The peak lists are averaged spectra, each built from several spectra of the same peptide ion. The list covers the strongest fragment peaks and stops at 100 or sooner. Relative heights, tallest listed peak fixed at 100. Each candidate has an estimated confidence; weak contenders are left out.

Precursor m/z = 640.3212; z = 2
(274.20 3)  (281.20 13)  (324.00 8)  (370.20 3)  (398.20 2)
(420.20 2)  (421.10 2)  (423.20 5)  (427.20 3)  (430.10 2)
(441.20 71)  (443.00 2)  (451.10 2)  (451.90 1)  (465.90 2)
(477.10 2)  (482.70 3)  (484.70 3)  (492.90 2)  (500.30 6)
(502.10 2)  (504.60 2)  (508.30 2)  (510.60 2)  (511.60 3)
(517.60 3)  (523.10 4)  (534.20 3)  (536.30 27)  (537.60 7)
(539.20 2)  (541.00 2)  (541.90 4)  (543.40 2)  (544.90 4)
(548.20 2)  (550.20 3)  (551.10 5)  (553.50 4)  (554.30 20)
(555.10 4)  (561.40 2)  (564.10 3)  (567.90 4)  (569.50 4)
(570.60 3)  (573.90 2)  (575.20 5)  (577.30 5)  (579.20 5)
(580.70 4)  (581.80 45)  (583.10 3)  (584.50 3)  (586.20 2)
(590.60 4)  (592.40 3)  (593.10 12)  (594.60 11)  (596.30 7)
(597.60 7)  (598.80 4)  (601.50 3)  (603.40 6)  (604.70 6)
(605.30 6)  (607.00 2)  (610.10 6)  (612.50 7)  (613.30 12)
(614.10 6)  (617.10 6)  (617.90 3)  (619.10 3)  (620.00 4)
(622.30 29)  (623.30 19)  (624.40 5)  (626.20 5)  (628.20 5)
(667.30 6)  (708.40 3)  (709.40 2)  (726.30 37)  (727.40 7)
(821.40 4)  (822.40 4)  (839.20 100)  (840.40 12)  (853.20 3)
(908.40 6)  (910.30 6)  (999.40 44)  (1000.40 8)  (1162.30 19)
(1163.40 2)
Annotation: 281.20 y2 +YV | 441.20 y3 +C(cam) | 554.30 y4 +I | 667.30 y5 +I | 910.30 y8 +GGE | 370.20 b4 | 427.20 b5 +G | 613.30 b7 +GE | 726.30 b8 +I | 839.20 b9 +I | 999.40 b10 +C(cam) | 1162.30 b11 +Y | 536.30 y4-H2O | 596.30 b7-NH3 | 708.40 b8-H2O | 821.40 b9-H2O | 727.40 b8 13C | 1000.40 b10 13C | 1163.40 b11 13C
Peptide call: QAGLGGEIIC(cam)YV
Confidence: secure, 99%
PTMs: carbamidomethylation on C10
Elemental formula: C56H90N14O18S
Calculated monoisotopic mass: 1278.6278 Da
Explained intensity: 51%
Backbone bonds with an ion: 7 of 11
Taxon: Escherichia coli

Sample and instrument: The biological material was derived from Escherichia coli. Peptides were fragmented with CID. Expect fragment mass errors of up to 0.5 m/z.